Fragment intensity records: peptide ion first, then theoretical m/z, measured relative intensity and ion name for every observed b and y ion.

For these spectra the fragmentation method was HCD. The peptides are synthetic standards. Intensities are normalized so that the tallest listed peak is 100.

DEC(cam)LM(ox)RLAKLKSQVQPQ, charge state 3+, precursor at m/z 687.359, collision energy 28
mz: 147.076, int: 18 [y1]
mz: 244.129, int: 100 [y2]
mz: 245.077, int: 3 [b2]
mz: 372.188, int: 1 [y3]
mz: 405.107, int: 2 [b3]
mz: 411.168, int: 1 [b6++]
mz: 467.710, int: 1 [b7++]
mz: 503.228, int: 1 [b8++]
mz: 518.192, int: 1 [b4]
mz: 567.276, int: 1 [b9++]
mz: 623.818, int: 1 [b10++]
mz: 687.865, int: 7 [b11++]
mz: 795.411, int: 2 [b13++]
mz: 814.442, int: 1 [y7]
mz: 821.328, int: 1 [b6]
mz: 844.945, int: 6 [b14++]
mz: 908.974, int: 33 [b15++]
mz: 957.500, int: 1 [b16++]
mz: 1005.449, int: 4 [b8]
mz: 1133.544, int: 1 [b9]
mz: 1246.628, int: 1 [b10]

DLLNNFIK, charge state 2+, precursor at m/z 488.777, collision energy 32
mz: 147.113, int: 17 [y1]
mz: 229.118, int: 49 [b2]
mz: 260.197, int: 10 [y2]
mz: 261.158, int: 1 [y4++]
mz: 374.721, int: 3 [y6++]
mz: 407.265, int: 9 [y3]
mz: 456.245, int: 1 [b4]
mz: 521.308, int: 14 [y4]
mz: 570.288, int: 1 [b5]
mz: 635.351, int: 60 [y5]
mz: 717.357, int: 2 [b6]
mz: 748.435, int: 100 [y6]
mz: 861.519, int: 1 [y7]

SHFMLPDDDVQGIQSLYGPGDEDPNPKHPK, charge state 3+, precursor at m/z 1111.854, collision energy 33
mz: 147.113, int: 4 [y1]
mz: 225.098, int: 87 [b2]
mz: 244.166, int: 29 [y2]
mz: 372.167, int: 100 [b3]
mz: 381.224, int: 17 [y3]
mz: 409.238, int: 9 [y7++]
mz: 503.207, int: 56 [b4]
mz: 509.319, int: 2 [y4]
mz: 606.372, int: 24 [y5]
mz: 616.291, int: 52 [b5]
mz: 617.297, int: 14 [y11++]
mz: 643.280, int: 3 [b11++]
mz: 665.823, int: 14 [y12++]
mz: 671.790, int: 17 [b12++]
mz: 694.334, int: 17 [y13++]
mz: 713.344, int: 3 [b6]
mz: 728.332, int: 6 [b13++]
mz: 775.865, int: 7 [y14++]
mz: 792.362, int: 3 [b14++]
mz: 817.468, int: 91 [y7]
mz: 835.878, int: 6 [b15++]
mz: 932.495, int: 8 [y8]
mz: 939.953, int: 3 [y17++]
mz: 943.398, int: 4 [b8]
mz: 1025.005, int: 3 [y19++]
mz: 1058.425, int: 15 [b9]
mz: 1061.537, int: 12 [y9]
mz: 1138.569, int: 5 [y21++]
mz: 1157.493, int: 11 [b10]
mz: 1176.564, int: 5 [y10]
mz: 1233.586, int: 4 [y11]
mz: 1285.552, int: 11 [b11]
mz: 1330.639, int: 24 [y12]
mz: 1342.573, int: 15 [b12]
mz: 1359.636, int: 20 [y25++]
mz: 1387.660, int: 39 [y13]
mz: 1455.657, int: 15 [b13]
mz: 1550.723, int: 26 [y14]
mz: 1663.807, int: 4 [y15]
mz: 1750.839, int: 6 [y16]

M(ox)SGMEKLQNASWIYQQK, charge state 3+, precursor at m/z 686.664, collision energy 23
mz: 147.113, int: 42 [y1]
mz: 235.075, int: 49 [b2]
mz: 275.171, int: 20 [y2]
mz: 403.230, int: 7 [y3]
mz: 423.137, int: 9 [b4]
mz: 433.232, int: 31 [y6++]
mz: 461.212, int: 12 [b8++]
mz: 518.234, int: 22 [b9++]
mz: 552.179, int: 8 [b5]
mz: 553.752, int: 46 [b10++]
mz: 566.293, int: 100 [y4]
mz: 569.288, int: 9 [y9++]
mz: 597.268, int: 23 [b11++]
mz: 633.317, int: 14 [y10++]
mz: 679.377, int: 93 [y5]
mz: 690.308, int: 23 [b12++]
mz: 746.850, int: 14 [b13++]
mz: 753.907, int: 18 [y12++]
mz: 818.428, int: 24 [y13++]
mz: 865.457, int: 97 [y6]
mz: 883.948, int: 8 [y14++]
mz: 912.459, int: 97 [y15++]
mz: 921.417, int: 11 [b8]
mz: 952.489, int: 95 [y7]
mz: 955.975, int: 50 [y16++]
mz: 1023.526, int: 22 [y8]
mz: 1106.497, int: 13 [b10]
mz: 1137.569, int: 22 [y9]
mz: 1193.529, int: 20 [b11]

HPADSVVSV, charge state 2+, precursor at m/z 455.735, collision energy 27
mz: 118.086, int: 26 [y1]
mz: 205.118, int: 100 [y2]
mz: 235.119, int: 19 [b2]
mz: 304.187, int: 3 [y3]
mz: 353.680, int: 3 [b7++]
mz: 397.196, int: 9 [b8++]
mz: 508.215, int: 9 [b5]
mz: 607.283, int: 57 [b6]
mz: 706.352, int: 70 [b7]
mz: 793.384, int: 16 [b8]

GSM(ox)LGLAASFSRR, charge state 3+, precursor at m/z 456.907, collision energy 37
mz: 145.061, int: 6 [b2]
mz: 175.119, int: 48 [y1]
mz: 283.164, int: 2 [y4++]
mz: 292.096, int: 8 [b3]
mz: 326.680, int: 4 [y5++]
mz: 362.198, int: 9 [y6++]
mz: 397.717, int: 24 [y7++]
mz: 418.252, int: 2 [y3]
mz: 454.259, int: 18 [y8++]
mz: 482.770, int: 100 [y9++]
mz: 539.312, int: 58 [y10++]
mz: 565.320, int: 4 [y4]
mz: 612.830, int: 4 [y11++]
mz: 652.353, int: 5 [y5]
mz: 723.390, int: 6 [y6]
mz: 794.427, int: 7 [y7]

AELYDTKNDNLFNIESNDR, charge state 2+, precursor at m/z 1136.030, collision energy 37
mz: 175.119, int: 56 [y1]
mz: 201.087, int: 100 [b2]
mz: 290.146, int: 7 [y2]
mz: 314.171, int: 38 [b3]
mz: 404.189, int: 9 [y3]
mz: 477.234, int: 2 [b4]
mz: 491.221, int: 56 [y4]
mz: 592.261, int: 2 [b5]
mz: 620.263, int: 35 [y5]
mz: 693.309, int: 2 [b6]
mz: 733.348, int: 22 [y6]
mz: 789.879, int: 2 [y13++]
mz: 847.390, int: 36 [y7]
mz: 994.459, int: 43 [y8]
mz: 1050.474, int: 4 [b9]
mz: 1107.543, int: 22 [y9]
mz: 1221.586, int: 40 [y10]
mz: 1336.613, int: 22 [y11]
mz: 1450.656, int: 37 [y12]
mz: 1578.751, int: 9 [y13]
mz: 1679.798, int: 10 [y14]
mz: 1794.825, int: 6 [y15]

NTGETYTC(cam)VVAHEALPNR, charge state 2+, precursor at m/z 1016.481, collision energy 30
mz: 175.119, int: 9 [y1]
mz: 216.098, int: 25 [b2]
mz: 273.119, int: 6 [b3]
mz: 289.162, int: 2 [y2]
mz: 386.215, int: 100 [y3]
mz: 402.162, int: 15 [b4]
mz: 499.299, int: 21 [y4]
mz: 503.210, int: 14 [b5]
mz: 553.309, int: 2 [y10++]
mz: 570.336, int: 37 [y5]
mz: 633.325, int: 5 [y11++]
mz: 666.273, int: 6 [b6]
mz: 683.848, int: 11 [y12++]
mz: 699.378, int: 38 [y6]
mz: 765.380, int: 19 [y13++]
mz: 767.321, int: 5 [b7]
mz: 767.336, int: 5 [b14++]
mz: 815.904, int: 29 [y14++]
mz: 836.437, int: 60 [y7]
mz: 872.404, int: 1 [b16++]
mz: 880.425, int: 9 [y15++]
mz: 907.474, int: 83 [y8]
mz: 908.936, int: 38 [y16++]
mz: 927.351, int: 4 [b8]
mz: 959.460, int: 24 [y17++]
mz: 1006.543, int: 63 [y9]
mz: 1026.420, int: 8 [b9]
mz: 1105.611, int: 29 [y10]
mz: 1125.488, int: 7 [b10]
mz: 1196.525, int: 4 [b11]
mz: 1265.642, int: 46 [y11]
mz: 1333.584, int: 9 [b12]
mz: 1366.690, int: 58 [y12]
mz: 1462.627, int: 9 [b13]
mz: 1529.753, int: 25 [y13]
mz: 1533.664, int: 10 [b14]
mz: 1630.801, int: 18 [y14]
mz: 1646.748, int: 19 [b15]
mz: 1759.843, int: 2 [y15]
mz: 1816.865, int: 3 [y16]

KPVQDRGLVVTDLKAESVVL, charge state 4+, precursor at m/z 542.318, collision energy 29
mz: 132.102, int: 100 [y1]
mz: 226.155, int: 4 [b2]
mz: 231.170, int: 26 [y2]
mz: 447.761, int: 2 [b8++]
mz: 487.282, int: 4 [y9++]
mz: 497.296, int: 10 [b9++]
mz: 540.986, int: 11 [b15+++]
mz: 546.830, int: 11 [b10++]
mz: 584.000, int: 17 [b16+++]
mz: 587.340, int: 3 [y11++]
mz: 597.354, int: 8 [b11++]
mz: 613.011, int: 17 [b17+++]
mz: 617.350, int: 12 [y6]
mz: 646.034, int: 33 [b18+++]
mz: 647.705, int: 4 [y18+++]
mz: 654.867, int: 30 [b12++]
mz: 679.056, int: 10 [b19+++]
mz: 711.409, int: 53 [b13++]
mz: 775.457, int: 19 [b14++]
mz: 810.975, int: 12 [b15++]
mz: 875.497, int: 9 [b16++]
mz: 919.013, int: 5 [b17++]
mz: 968.547, int: 10 [b18++]

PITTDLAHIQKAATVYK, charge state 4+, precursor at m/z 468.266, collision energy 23
mz: 147.113, int: 22 [y1]
mz: 211.144, int: 32 [b2]
mz: 310.176, int: 9 [y2]
mz: 312.192, int: 6 [b3]
mz: 386.893, int: 14 [y10+++]
mz: 410.572, int: 4 [y11+++]
mz: 425.227, int: 13 [b8++]
mz: 430.579, int: 11 [b12+++]
mz: 448.266, int: 27 [y12+++]
mz: 454.258, int: 16 [b13+++]
mz: 481.769, int: 5 [b9++]
mz: 510.292, int: 12 [y4]
mz: 511.306, int: 17 [y9++]
mz: 520.291, int: 15 [y14+++]
mz: 520.963, int: 8 [b15+++]
mz: 528.266, int: 20 [b5]
mz: 545.798, int: 8 [b10++]
mz: 553.974, int: 100 [y15+++]
mz: 575.317, int: 13 [b16+++]
mz: 579.835, int: 26 [y10++]
mz: 581.329, int: 23 [y5]
mz: 591.668, int: 25 [y16+++]
mz: 609.846, int: 10 [b11++]
mz: 615.354, int: 14 [y11++]
mz: 652.366, int: 26 [y6]
mz: 671.896, int: 8 [y12++]
mz: 729.409, int: 27 [y13++]
mz: 779.933, int: 18 [y14++]
mz: 780.941, int: 7 [b15++]
mz: 830.457, int: 7 [y15++]

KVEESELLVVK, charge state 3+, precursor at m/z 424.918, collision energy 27
mz: 147.113, int: 70 [y1]
mz: 173.128, int: 9 [y3++]
mz: 228.171, int: 8 [b2]
mz: 229.670, int: 12 [y4++]
mz: 246.181, int: 60 [y2]
mz: 286.213, int: 10 [y5++]
mz: 345.250, int: 70 [y3]
mz: 357.213, int: 13 [b3]
mz: 458.334, int: 100 [y4]
mz: 486.256, int: 25 [b4]
mz: 571.418, int: 76 [y5]
mz: 572.827, int: 4 [y10++]
mz: 573.288, int: 30 [b5]
mz: 700.460, int: 14 [y6]
mz: 702.330, int: 89 [b6]
mz: 815.415, int: 33 [b7]
mz: 928.499, int: 10 [b8]

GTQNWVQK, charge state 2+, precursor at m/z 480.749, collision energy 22
mz: 147.113, int: 58 [y1]
mz: 159.076, int: 44 [b2]
mz: 275.171, int: 36 [y2]
mz: 287.135, int: 4 [b3]
mz: 374.240, int: 29 [y3]
mz: 401.178, int: 8 [b4]
mz: 401.714, int: 100 [y6++]
mz: 452.238, int: 22 [y7++]
mz: 560.319, int: 26 [y4]
mz: 587.257, int: 15 [b5]
mz: 674.362, int: 83 [y5]
mz: 686.326, int: 9 [b6]
mz: 802.421, int: 91 [y6]
mz: 814.384, int: 19 [b7]